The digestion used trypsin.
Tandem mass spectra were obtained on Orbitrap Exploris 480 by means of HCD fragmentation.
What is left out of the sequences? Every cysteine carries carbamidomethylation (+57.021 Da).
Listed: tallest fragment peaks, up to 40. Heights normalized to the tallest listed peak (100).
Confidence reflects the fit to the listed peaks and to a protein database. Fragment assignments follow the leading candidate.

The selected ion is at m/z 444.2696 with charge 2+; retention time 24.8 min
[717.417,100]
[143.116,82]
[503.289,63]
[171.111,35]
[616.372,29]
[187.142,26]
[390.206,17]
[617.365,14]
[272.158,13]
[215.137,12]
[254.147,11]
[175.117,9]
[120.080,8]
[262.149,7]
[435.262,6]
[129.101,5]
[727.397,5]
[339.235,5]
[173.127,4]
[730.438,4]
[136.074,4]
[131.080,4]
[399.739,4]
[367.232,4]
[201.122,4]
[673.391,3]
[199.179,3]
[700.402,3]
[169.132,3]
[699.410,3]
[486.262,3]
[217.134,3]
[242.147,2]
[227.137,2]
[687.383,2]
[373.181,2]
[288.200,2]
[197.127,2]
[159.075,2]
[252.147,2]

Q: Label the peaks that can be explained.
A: 175.117 [y1 +R], 262.149 [y2 +S], 390.206 [y3 +Q], 503.289 [y4 +L], 252.147 [y4^2], 616.372 [y5 +L], 717.417 [y6 +T], 171.111 [b2 +AV], 272.158 [b3 +T], 373.181 [y3-NH3], 486.262 [y4-NH3], 699.410 [y6-H2O], 399.739 [y7-H2O^2], 254.147 [b3-H2O], 367.232 [b4-H2O], 143.116 [a2], 435.262 [precursor-H2O^2], 173.127 [int. VT-CO], 187.142 [int. TL-CO], 197.127 [int. TL-H2O], 201.122 [int. VT], 215.137 [int. TL], 242.147 [int. LQ]

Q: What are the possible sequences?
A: AVTLLQSR
Confidence in the match: secure, 99%
Close rivals: none found